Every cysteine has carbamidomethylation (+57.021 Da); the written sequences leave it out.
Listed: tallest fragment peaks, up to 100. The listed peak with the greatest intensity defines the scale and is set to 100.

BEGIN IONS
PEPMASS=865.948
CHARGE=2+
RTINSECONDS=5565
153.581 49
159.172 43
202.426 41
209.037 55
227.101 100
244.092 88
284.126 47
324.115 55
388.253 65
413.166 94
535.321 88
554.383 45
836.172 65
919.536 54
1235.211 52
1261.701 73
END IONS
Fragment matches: 388.25 is y3, 535.32 is y4, 1261.70 is y12, 244.09 is b2, 324.12 is b3-NH3, 284.13 is int. PEG, 413.17 is int. PEGE
Putative peptide: QDPEGEAGVISIFLQK (90%)
PTMs: none
Elemental formula: C77H123N19O26
Monoisotopic mass: 1729.8887 Da
Matched intensity: 50%
Measured neutral mass: 1729.881 Da
Order taken from the database: Q1-D2, P3-E4, G5-I12, L14-K16

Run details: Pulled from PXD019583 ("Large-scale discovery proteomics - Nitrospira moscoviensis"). Source organism: Nitrospira moscoviensis. Sample details: run type: fraction series; strain: M-1; genome: NZ_CP011801.1; material: cells; medium: NOB mineral salts medium with nitrite; setting: membrane bioreactor, steady state; extract: soluble protein fraction, high pH reversed-phase fractionated; fraction: high pH fraction 5. Enzymatic digestion was performed using trypsin. The mass spectrometer used for acquisition was Q Exactive.